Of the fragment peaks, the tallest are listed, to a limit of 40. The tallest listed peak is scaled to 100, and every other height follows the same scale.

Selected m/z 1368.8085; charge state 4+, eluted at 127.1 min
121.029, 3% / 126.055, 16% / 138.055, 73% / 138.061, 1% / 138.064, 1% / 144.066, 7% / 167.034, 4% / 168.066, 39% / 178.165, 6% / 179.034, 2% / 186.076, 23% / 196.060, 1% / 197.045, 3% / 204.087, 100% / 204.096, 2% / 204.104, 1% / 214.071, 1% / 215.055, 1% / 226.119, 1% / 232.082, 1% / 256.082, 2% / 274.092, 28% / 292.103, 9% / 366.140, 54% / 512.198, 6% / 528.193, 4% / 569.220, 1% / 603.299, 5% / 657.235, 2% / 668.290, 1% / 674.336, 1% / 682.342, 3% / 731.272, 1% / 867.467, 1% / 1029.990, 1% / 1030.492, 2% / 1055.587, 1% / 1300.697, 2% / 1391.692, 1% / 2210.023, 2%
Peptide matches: no peptide assigned
Measured neutral mass: 5471.205 Da

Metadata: Recorded for this sample: organism: Mus musculus; material: brain; treatment: untreated; extract: C18 desalting, MAX then HILIC glycopeptide enrichment. Enzyme used for proteolysis: trypsin. The spectra come from Orbitrap Fusion Lumos, and fragmentation was by HCD.